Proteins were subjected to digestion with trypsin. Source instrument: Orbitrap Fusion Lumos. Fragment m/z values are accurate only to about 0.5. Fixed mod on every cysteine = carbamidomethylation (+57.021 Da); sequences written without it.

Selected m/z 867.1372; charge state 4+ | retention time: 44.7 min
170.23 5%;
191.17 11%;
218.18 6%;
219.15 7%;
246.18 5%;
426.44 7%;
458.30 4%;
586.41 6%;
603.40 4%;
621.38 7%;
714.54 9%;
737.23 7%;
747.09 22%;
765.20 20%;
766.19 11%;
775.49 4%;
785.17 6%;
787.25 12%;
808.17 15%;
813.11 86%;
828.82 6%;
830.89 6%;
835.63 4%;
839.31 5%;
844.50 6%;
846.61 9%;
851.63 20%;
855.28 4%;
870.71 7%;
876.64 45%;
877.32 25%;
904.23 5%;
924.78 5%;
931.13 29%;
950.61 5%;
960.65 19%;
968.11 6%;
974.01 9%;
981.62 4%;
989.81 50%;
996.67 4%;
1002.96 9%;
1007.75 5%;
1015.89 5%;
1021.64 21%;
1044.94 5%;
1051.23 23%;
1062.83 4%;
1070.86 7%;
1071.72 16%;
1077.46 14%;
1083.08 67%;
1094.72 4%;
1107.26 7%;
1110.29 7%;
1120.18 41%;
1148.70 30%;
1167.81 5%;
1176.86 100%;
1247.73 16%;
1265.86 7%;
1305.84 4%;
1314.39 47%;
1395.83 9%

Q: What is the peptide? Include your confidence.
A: M(ox)APSGSEYPGDGSAESRDYVAENEVHQSPGGIR
P(correct): 99%
Also possible: none in contention

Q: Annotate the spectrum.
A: 586.41 [y6], 714.54 [y7], 851.63 [y8], 426.44 [y8(2+)], 950.61 [y9], 747.09 [y14(2+)], 1007.75 [y18(2+)], 1265.86 [y24(2+)], 1314.39 [y25(2+)], 876.64 [y25(3+)], 1395.83 [y26(2+)], 931.13 [y26(3+)], 974.01 [y27(3+)], 1002.96 [y28(3+)], 1051.23 [y30(3+)], 1083.08 [y31(3+)], 219.15 [b2], 839.31 [b8], 989.81 [b28(3+)], 191.17 [a2], 877.32 [y16-18(2+) or y16-17(2+)]

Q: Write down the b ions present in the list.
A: b2, b8 and b28.

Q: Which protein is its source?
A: Rabphilin-3A (RPH3A, A0A6J0UEG4), residues 235 to 267.

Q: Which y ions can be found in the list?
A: y6, y7, y8, y9, y14, y18, y24, y25, y26, y27, y28, y30 and y31.

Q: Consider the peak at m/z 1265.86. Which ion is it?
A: The peak at m/z 1265.86 belongs to y24(2+), i.e. the last 24 residues (GDGSAESRDYVAENEVHQSPGGIR), charge 2+.